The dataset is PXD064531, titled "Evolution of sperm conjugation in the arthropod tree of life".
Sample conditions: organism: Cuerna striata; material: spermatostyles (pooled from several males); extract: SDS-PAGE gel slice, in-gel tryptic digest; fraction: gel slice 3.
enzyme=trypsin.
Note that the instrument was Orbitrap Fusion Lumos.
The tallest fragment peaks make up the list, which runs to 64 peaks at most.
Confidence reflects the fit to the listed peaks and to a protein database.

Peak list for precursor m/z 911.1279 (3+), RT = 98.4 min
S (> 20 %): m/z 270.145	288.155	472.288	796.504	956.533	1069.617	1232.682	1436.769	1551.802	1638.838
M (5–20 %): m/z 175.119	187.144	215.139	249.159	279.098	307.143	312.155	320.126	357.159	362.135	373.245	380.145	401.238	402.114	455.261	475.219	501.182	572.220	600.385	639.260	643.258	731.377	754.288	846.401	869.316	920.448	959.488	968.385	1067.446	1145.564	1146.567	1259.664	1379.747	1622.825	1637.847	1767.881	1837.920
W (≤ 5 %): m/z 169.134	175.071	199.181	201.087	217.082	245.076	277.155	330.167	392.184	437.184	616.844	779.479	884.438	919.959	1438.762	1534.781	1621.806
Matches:
  SSLIYDTIAESN[+0.9840]GFYLC[+57.0215]PVKPTVR (firm)
Formula: C123H191N29O39S; Matched intensity: 78%; Backbone bonds with an ion: 16 of 23; Protein: phosphoserine transaminase (g.21262, A0A1B6FLF7); Residues: 171-194; Order taken from the database: Y5-I8, P18-V19, P21-V23
Annotation:
y1	175.119
y4	472.288
y5	600.385
y7	796.504
y8	956.533
y9	1069.617
y10	1232.682
y10 2+	616.844
y11	1379.747
y12	1436.769
y13	1551.802
y14	1638.838
y15	1767.881
y15 2+	884.438
y16 2+	919.959
b2	175.071
b3	288.155
b4	401.238
y4-NH3	455.261
y7-NH3	779.479
y13-NH3	1534.781
y14-NH3	1621.806
b3-H2O	270.145
a4	373.245
internal-TI-CO	187.144
internal-AE	201.087
internal-TI	215.139
internal-DT	217.082
internal-IY-CO	249.159
internal-IY	277.155
internal-YD	279.098
internal-DTI-H2O	312.155
internal-N[+0.9840]GF	320.126
internal-DTI	330.167
internal-C[+57.0215]PV	357.159
internal-YDT-H2O	362.135
internal-YDT	380.145
internal-IYD	392.184
internal-YLC[+57.0215]	437.184